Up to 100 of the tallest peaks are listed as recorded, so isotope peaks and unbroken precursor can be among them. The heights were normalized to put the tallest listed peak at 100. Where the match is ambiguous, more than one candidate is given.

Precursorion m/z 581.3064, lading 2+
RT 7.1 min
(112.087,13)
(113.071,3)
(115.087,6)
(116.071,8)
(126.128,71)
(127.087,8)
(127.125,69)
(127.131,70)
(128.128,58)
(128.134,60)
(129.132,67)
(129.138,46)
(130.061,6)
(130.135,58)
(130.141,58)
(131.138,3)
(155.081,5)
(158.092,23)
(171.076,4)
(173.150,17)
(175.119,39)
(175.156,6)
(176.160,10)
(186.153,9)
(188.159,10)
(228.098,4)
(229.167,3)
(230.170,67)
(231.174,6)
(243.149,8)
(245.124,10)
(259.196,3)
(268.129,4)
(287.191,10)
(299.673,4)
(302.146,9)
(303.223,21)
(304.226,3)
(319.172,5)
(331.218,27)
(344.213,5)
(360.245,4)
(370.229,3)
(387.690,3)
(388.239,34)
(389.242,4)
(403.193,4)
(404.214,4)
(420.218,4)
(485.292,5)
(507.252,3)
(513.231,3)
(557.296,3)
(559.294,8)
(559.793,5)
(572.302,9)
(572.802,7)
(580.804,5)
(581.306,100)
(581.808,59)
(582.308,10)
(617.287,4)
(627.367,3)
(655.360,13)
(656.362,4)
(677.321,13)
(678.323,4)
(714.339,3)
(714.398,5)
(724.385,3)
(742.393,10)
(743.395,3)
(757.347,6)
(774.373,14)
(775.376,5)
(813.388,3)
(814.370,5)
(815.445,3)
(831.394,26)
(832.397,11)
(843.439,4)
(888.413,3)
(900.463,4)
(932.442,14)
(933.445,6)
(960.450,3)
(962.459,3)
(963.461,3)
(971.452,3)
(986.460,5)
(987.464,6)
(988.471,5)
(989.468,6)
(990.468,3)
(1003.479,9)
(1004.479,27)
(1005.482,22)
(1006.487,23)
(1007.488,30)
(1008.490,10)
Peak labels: 112.09 is imm(R-17), 126.13 is tag reporter, 127.09 is internal GP-28, 127.13 is tag reporter, 127.13 is tag reporter, 128.13 is tag reporter, 128.13 is tag reporter, 129.13 is tag reporter, 129.14 is tag reporter, 130.14 is tag reporter, 130.14 is tag reporter, 131.14 is tag reporter, 155.08 is internal GP, 158.09 is y1-17, 171.08 is internal P[Oxidation]G, 175.12 is y1, 230.17 is tag ion, 231.17 is tag ion+i, 245.12 is y2-17, 268.13 is internal GPP[Oxidation], 302.15 is y3-17, 303.22 is a1, 304.23 is a1+i, 319.17 is y3, 331.22 is b1, 360.25 is a2, 370.23 is b2-18, 387.69 is y8(2+), 388.24 is b2, 389.24 is b2+i, 403.19 is y4-17, 420.22 is y4, 485.29 is b3, 507.25 is y5, 513.23 is internal PP[Oxidation]GSTG, 572.30 is parent-18(2+), 572.80 is parent-18(2+)+i, 581.31 is parent(2+), 581.81 is parent(2+)+i, 582.31 is parent(2+)+2i, 627.37 is a5, 655.36 is b5, 656.36 is b5+i, 677.32 is y7, 678.32 is y7+i, 714.40 is a6, 724.39 is b6-18, 742.39 is b6, 743.40 is b6+i, 757.35 is y8-17, 774.37 is y8, 775.38 is y8+i, 813.39 is y9-18, 814.37 is y9-17, 815.45 is a7, 831.39 is y9, 832.40 is y9+i, 843.44 is b7, 900.46 is b8
Match: [TMT6plex]-TGPP[Oxidation]GSTGSR (prob. 0.90)
Error: -0.5 ppm; Matched intensity: 79%; Backbone bonds with an ion: 8 of 9; Protein: Collagen alpha-1(XII) chain (COL12A1, Q99715); Protein positions: 3011-3020; Taxon: Homo sapiens; Stretches of unproven order: P4-G5

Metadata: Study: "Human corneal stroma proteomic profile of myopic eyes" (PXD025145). The analysed material came from Homo sapiens. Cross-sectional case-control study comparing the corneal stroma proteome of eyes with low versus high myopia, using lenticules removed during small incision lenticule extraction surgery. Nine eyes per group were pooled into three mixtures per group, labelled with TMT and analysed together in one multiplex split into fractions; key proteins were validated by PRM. The proteins underwent trypsin digestion. MS instrument: Q Exactive | fragmentation: HCD.